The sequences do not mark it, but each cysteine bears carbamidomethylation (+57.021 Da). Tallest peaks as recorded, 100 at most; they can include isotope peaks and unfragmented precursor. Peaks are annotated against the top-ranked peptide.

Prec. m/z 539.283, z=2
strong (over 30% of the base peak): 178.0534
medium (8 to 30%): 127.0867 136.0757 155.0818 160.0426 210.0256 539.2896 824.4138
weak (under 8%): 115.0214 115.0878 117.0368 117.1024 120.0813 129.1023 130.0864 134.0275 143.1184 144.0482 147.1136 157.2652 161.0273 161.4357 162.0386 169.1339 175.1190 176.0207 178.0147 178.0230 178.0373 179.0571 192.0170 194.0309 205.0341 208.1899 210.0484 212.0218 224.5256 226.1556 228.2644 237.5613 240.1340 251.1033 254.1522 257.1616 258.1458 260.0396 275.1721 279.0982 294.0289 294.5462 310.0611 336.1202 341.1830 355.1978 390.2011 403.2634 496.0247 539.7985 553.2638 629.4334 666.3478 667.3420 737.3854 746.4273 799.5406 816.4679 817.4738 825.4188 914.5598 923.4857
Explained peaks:
147.1136,y1 +K
275.1721,y2 +Q
390.2011,y3 +D
553.2638,y4 +Y
666.3478,y5 +I
737.3854,y6 +A
824.4138,y7 +S
923.4857,y8 +V
155.0818,b2 +GP
254.1522,b3 +V
341.1830,b4 +S
129.1023,y1-H2O
130.0864,y1-NH3
257.1616,y2-H2O
258.1458,y2-NH3
127.0867,a2
226.1556,a3
355.1978,int. PVSA
136.0757,immonium Y
825.4188,y7 13C
Proposed sequence: GPVSAIYDQK [0.99]
Monoisotopic mass: 1076.5502 Da; Matched intensity: 33%

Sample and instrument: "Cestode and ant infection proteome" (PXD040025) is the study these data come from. The sample analysed here came from Temnothorax nylanderi. Proteins were subjected to digestion with trypsin. Run on Q Exactive HF, fragmented with HCD.